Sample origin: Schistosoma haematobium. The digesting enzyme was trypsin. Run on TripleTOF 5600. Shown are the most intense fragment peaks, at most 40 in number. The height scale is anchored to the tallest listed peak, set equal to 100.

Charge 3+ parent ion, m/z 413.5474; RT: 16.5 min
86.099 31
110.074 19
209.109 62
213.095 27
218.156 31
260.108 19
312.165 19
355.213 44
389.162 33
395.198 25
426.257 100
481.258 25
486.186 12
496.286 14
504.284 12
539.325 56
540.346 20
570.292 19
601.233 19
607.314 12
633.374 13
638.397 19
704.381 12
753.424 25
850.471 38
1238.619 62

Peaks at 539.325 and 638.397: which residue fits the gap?
Delta = 99.072; match: valine (V) (residue mass 99.068).

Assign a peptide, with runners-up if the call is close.
VC[Carbamidomethyl]EPDVLAHAK (high, 99%)

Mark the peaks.
86.099 is imm(L/I) | 110.074 is imm(H) | 260.108 is b2 | 355.213 is y3 | 481.258 is y9-18^2 | 539.325 is y5 | 601.233 is b5 | 638.397 is y6 | 753.424 is y7 | 850.471 is y8 | 1238.619 is prec

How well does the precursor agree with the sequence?
We calculate m/z 413.5448, so the error is +6.3 ppm.